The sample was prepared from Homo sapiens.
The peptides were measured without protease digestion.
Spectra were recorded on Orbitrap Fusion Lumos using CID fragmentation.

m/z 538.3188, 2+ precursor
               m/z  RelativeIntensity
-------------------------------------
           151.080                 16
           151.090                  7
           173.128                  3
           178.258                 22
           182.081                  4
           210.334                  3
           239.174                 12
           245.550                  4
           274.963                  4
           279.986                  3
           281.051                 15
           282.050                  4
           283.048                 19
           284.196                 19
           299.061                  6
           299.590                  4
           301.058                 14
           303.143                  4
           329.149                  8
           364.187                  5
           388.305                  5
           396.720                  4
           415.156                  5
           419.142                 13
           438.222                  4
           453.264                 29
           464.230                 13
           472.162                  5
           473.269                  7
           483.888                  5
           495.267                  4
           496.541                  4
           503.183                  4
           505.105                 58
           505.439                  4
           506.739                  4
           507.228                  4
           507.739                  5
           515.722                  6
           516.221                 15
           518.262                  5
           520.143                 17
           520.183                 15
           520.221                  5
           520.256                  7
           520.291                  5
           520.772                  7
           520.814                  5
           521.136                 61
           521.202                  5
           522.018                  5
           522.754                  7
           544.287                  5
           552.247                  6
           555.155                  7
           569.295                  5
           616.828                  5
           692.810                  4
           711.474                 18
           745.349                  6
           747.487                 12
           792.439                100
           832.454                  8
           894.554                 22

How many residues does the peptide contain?
It has 9 residues.

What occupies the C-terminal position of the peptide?
Y = tyrosine.

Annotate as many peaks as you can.
y1: 182.081
y2: 329.149
y6: 792.439
y6^2: 396.720
y7^2: 453.264
b3: 284.196
b7: 747.487
b8: 894.554

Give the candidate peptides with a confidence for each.
GLLPRPIFY
Assignment confidence: fairly confident

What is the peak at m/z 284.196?
The peak at m/z 284.196 is assigned to b3, which represents the first 3 residues (GLL), charge 1+.